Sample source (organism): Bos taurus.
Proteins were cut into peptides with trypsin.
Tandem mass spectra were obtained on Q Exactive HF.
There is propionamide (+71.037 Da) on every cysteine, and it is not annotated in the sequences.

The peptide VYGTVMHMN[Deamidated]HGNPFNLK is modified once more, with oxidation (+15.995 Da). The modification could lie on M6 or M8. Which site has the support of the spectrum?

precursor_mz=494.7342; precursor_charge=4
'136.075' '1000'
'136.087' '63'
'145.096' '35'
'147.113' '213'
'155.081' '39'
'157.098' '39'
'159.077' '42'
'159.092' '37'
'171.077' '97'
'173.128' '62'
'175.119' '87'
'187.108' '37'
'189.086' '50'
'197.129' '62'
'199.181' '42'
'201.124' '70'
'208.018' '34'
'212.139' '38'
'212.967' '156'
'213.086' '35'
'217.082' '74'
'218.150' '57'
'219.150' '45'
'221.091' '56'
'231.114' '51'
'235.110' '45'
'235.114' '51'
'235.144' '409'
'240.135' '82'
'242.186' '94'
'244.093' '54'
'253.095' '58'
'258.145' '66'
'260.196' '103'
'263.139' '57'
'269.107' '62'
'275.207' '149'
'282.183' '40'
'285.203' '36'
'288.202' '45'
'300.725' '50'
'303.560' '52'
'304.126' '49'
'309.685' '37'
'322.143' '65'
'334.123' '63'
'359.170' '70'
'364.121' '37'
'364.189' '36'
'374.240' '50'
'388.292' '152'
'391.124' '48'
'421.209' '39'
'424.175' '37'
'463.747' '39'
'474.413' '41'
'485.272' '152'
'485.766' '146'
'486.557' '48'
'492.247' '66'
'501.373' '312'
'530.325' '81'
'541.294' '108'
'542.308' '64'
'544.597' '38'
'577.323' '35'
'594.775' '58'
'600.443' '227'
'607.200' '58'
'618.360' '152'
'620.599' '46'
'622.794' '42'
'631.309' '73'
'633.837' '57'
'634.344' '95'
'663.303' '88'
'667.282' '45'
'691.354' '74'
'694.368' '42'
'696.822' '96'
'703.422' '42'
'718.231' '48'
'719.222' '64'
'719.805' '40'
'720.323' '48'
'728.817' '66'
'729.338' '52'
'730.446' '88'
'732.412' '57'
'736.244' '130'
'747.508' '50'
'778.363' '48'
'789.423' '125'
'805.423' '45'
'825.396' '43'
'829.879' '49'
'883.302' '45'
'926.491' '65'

The fragment evidence, y10^2 at 594.775 and y11^2 at 663.303, agrees with M8 but not with M6. The residue carrying it is M8: VYGTVMHM[Oxidation]N[Deamidated]HGNPFNLK.

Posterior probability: 95%
Explained peaks: 136.08 is immonium Y, 147.11 is y1, 235.14 is a2, 240.14 is int. GTV-H2O, 242.19 is y2-H2O, 258.15 is int. GTV, 260.20 is y2, 263.14 is b2, 309.69 is y5^2, 322.14 is int. YGT, 359.17 is int. NPF, 374.24 is y3, 421.21 is b4, 463.75 is y8^2, 594.78 is y10^2, 618.36 is y5, 631.31 is y11-CH4SO^2, 663.30 is y11^2, 719.81 is b13-NH3^2, 720.32 is y12-NH3^2, 728.82 is y12^2, 732.41 is y6, 778.36 is y13^2, 789.42 is y7, 926.49 is y8